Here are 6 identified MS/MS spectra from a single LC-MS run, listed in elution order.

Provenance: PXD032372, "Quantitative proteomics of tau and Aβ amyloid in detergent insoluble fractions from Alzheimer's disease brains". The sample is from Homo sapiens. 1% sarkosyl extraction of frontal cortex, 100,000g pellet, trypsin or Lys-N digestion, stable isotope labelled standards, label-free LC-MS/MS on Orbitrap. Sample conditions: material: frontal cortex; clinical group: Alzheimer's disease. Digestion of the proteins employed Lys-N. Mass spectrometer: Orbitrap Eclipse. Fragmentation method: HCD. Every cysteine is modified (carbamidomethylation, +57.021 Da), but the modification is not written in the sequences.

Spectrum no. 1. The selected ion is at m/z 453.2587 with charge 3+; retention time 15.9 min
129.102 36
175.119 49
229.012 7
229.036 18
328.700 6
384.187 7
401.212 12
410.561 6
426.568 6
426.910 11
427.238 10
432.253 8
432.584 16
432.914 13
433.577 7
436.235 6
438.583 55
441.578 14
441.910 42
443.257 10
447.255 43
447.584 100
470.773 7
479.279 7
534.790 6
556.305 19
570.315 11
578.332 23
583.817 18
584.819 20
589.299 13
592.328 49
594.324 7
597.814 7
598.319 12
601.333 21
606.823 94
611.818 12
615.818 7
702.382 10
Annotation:
m/z 175.119: y1
m/z 401.212: y3
m/z 589.299: y5
m/z 702.382: y6
m/z 410.561: y11(3+)
m/z 328.700: b6(2+)
m/z 479.279: b9(2+)
m/z 592.328: b11(2+)
m/z 384.187: y3-NH3
m/z 556.305: y10-NH3(2+)
m/z 606.823: y11-NH3(2+)
m/z 470.773: b9-NH3(2+)
m/z 583.817: b11-NH3(2+)
m/z 447.255: p-H2O(3+)
m/z 447.584: p-NH3(3+)
Best candidate: KTGRGRISTPER
Probability correct: 90%
Lower-ranked matches: n/a
PTMs: none | Elemental formula: C55H100N22O18 | Theoretical neutral mass: 1356.7586 Da | Mass error: -3.2 ppm | Taxon: Homo sapiens

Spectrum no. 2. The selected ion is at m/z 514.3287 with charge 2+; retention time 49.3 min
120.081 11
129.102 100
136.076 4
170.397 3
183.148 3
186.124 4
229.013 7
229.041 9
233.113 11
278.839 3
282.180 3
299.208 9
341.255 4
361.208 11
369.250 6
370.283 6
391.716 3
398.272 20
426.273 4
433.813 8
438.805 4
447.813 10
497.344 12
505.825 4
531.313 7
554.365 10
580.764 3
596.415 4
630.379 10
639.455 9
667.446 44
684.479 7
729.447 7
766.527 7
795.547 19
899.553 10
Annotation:
m/z 233.113: y2
m/z 361.208: y3
m/z 531.313: y5
m/z 630.379: y6
m/z 729.447: y7
m/z 899.553: y9
m/z 186.124: b2
m/z 299.208: b3
m/z 398.272: b4
m/z 497.344: b5
m/z 554.365: b6
m/z 667.446: b7
m/z 795.547: b8
m/z 447.813: b9(2+)
m/z 282.180: b3-NH3
m/z 438.805: b9-H2O(2+)
m/z 370.283: a4
m/z 639.455: a7
m/z 341.255: int. IKV
m/z 369.250: int. GIVV
Best candidate: KGIVVGIKVD
Probability correct: 99%
Lower-ranked matches: n/a
PTMs: none | Elemental formula: C47H86N12O13 | Theoretical neutral mass: 1026.6437 Da | Mass error: -0.9 ppm | Taxon: Homo sapiens

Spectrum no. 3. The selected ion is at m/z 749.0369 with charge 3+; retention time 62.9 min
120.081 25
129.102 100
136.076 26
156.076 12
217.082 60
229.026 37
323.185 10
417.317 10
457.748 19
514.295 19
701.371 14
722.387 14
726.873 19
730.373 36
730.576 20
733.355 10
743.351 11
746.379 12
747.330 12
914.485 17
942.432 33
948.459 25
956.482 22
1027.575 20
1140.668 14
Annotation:
m/z 730.373: b7
m/z 914.485: b9
m/z 457.748: b9(2+)
m/z 1027.575: b10
m/z 514.295: b10(2+)
m/z 1140.668: b11
m/z 956.482: b18(2+)
m/z 217.082: y2-H2O
m/z 743.351: p-NH3(3+)
Best candidate: KDDTKAAALLLQNDNNADVES
Probability correct: 90%
Lower-ranked matches: n/a
PTMs: none | Elemental formula: C92H153N27O38 | Theoretical neutral mass: 2244.0870 Da | Mass error: +0.8 ppm | Taxon: Homo sapiens

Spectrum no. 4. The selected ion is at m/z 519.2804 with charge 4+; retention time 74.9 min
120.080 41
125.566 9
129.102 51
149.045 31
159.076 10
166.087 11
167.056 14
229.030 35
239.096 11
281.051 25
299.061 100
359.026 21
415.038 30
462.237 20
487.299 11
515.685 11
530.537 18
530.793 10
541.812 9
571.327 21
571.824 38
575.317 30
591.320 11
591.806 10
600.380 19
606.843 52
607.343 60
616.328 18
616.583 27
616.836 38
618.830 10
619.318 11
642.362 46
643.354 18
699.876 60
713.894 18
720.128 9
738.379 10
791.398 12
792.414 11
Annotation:
m/z 487.299: y4
m/z 600.380: y5
m/z 571.327: y10(2+)
m/z 606.843: y11(2+)
m/z 642.362: y12(2+)
m/z 699.876: y13(2+)
m/z 462.237: b4
m/z 575.317: b5
m/z 791.398: b7
m/z 120.080: Imm-F
m/z 607.343: y11(2+) 13C
Best candidate: KFADLTDAAARNAELLRQA
Probability correct: 90%
Lower-ranked matches: n/a
PTMs: none | Elemental formula: C89H148N28O29 | Theoretical neutral mass: 2073.0967 Da | Mass error: -2.0 ppm | Taxon: Homo sapiens

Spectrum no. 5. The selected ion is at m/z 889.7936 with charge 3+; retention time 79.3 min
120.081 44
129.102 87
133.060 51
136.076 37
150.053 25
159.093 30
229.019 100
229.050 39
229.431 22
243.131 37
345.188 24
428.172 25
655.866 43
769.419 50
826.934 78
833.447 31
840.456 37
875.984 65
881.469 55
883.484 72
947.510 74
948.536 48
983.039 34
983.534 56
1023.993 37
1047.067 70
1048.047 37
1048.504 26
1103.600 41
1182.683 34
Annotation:
m/z 133.060: y1
m/z 655.866: b13(2+)
m/z 769.419: b15(2+)
m/z 826.934: b16(2+)
m/z 883.484: b17(2+)
m/z 947.510: b18(2+)
m/z 983.039: b19(2+)
m/z 1047.067: b20(2+)
m/z 1103.600: b21(2+)
m/z 983.534: b19(2+) 13C
Best candidate: KAAVAQASRDLAQINDLQAQLEEAN
Probability correct: 90%
Lower-ranked matches: n/a
PTMs: none | Elemental formula: C111H187N35O41 | Theoretical neutral mass: 2666.3624 Da | Mass error: -1.3 ppm | Taxon: Homo sapiens

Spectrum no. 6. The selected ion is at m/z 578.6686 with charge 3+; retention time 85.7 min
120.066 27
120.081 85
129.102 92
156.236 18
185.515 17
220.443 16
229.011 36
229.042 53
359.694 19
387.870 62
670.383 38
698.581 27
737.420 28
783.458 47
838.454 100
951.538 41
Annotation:
m/z 838.454: y6
m/z 951.538: y7
m/z 670.383: b6
m/z 783.458: b7
m/z 120.081: Imm-F
Best candidate: KIDEAILITWTKRF
Probability correct: 90%
Lower-ranked matches: n/a
PTMs: none | Elemental formula: C82H132N20O21 | Theoretical neutral mass: 1732.9876 Da | Mass error: -2.1 ppm | Taxon: Homo sapiens